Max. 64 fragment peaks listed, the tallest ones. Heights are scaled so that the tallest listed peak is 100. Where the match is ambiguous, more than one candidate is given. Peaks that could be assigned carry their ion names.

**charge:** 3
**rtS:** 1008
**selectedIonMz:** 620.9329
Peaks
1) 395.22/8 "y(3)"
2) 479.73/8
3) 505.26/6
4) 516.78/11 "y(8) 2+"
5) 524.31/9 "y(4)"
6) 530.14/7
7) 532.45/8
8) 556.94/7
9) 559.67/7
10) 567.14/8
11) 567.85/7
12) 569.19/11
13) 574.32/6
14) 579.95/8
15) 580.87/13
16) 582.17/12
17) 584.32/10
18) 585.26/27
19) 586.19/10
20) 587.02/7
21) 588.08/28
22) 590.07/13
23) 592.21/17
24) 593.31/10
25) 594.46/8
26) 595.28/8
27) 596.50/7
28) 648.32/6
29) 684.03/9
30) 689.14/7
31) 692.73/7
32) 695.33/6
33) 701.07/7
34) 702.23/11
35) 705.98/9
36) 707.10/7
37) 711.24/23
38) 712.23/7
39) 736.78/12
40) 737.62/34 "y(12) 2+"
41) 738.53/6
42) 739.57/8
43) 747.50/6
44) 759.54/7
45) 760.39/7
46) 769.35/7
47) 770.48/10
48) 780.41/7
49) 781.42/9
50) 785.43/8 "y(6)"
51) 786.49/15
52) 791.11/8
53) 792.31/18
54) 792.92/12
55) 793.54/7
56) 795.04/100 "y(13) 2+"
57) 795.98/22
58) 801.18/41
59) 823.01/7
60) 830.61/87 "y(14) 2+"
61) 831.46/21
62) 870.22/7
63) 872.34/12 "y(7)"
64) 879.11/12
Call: NSADN(deam)KVVC(cam)SC(cam)TEGYR [0.80] / N(deam)SADNKVVC(cam)SC(cam)TEGYR [0.05] / none of these [0.15]
These differ only in where the modification sits.
Observed mass: 1859.777 Da

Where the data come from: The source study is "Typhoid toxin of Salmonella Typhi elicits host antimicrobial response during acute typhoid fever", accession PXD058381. The sample originates from Homo sapiens. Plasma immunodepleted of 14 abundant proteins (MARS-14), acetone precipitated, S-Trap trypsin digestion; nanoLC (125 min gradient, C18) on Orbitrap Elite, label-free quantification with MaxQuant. The sample: material: blood plasma, immunodepleted of 14 abundant proteins. Digestion of the proteins employed trypsin. Run on LTQ Orbitrap Elite, fragmented with CID. Fragment m/z values are accurate only to about 0.5.